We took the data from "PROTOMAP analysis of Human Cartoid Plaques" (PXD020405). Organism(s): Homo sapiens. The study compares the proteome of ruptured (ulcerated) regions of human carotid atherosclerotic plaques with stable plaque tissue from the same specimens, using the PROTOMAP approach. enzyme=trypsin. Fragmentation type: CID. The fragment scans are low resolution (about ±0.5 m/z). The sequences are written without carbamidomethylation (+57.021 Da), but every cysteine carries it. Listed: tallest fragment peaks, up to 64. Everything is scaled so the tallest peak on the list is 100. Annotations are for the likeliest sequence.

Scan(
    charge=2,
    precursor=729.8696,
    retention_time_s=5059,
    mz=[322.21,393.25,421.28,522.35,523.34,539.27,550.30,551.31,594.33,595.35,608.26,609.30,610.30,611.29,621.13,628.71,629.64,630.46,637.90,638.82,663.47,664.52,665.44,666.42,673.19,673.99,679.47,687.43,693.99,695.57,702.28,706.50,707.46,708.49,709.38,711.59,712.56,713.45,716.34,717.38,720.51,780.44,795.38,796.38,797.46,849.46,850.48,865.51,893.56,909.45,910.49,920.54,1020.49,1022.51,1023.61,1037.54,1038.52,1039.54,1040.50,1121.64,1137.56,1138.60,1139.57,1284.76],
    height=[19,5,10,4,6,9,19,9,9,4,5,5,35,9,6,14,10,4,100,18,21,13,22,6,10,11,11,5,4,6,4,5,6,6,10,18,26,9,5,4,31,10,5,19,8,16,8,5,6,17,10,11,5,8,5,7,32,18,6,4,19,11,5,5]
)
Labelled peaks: none
Matches: not identified